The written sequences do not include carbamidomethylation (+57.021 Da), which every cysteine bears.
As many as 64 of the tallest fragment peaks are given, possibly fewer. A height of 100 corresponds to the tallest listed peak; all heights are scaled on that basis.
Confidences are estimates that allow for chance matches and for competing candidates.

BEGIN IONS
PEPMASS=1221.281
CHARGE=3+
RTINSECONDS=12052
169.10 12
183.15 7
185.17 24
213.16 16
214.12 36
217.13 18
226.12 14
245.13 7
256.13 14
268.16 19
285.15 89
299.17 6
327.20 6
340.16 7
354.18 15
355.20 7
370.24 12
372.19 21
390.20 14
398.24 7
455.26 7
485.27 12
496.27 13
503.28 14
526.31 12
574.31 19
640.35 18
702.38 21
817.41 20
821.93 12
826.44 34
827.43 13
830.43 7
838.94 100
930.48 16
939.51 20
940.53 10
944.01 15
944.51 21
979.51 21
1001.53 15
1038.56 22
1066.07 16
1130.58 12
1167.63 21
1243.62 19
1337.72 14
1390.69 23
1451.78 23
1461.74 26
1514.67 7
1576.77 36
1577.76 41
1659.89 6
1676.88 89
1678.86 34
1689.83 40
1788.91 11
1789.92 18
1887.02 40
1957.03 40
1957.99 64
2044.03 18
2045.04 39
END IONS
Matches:
1) LVEGGNGLENFDTANPFPIPQNGLEVIWNHITR, probability 0.90
Modifications: none
Chemical formula: C165H249N45O50
Intensity explained: 36%
Source protein: Uncharacterized protein PA3922 (PA3922, Q9HX91)
Residues: 143-175
Organism: Pseudomonas aeruginosa
Measured neutral mass: 3660.821 Da
Matched peaks:
185.17  a2
213.16  b2
340.16  int. PQN
455.26  int. PFPI
526.31  y4
640.35  y5
826.44  y6
830.43  y14-17^2+
838.94  y14^2+
939.51  y7
944.01  y16^2+
944.51  y16^2+ M+1
1066.07  y18^2+
1167.63  y9
1337.72  y11
1451.78  y12
1461.74  y25^2+
1514.67  b15-17
1676.88  y14
1887.02  y16
Probable second peptide in the scan: VNAISPAVIDAFNQALDQALQDK, 2+, precursor 1221.14. Ions: b2 214.12, b3 285.15, y3 390.20, b4 398.24, b5 485.27, y4 503.28, y5 574.31, y6 702.38, y7 817.41, y8 930.48, y9 1001.53, y11 1243.62, y12 1390.69, y15 1689.83, y16 1788.91, y19 2044.03

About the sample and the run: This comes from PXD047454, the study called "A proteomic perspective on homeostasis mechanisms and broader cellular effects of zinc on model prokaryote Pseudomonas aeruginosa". Origin (species): Pseudomonas aeruginosa PAO1. Sample details: material: cells; medium: M9 minimal medium; time: 16 h (mid-log phase). The peptides come from proteins digested with trypsin. Recorded on Q Exactive.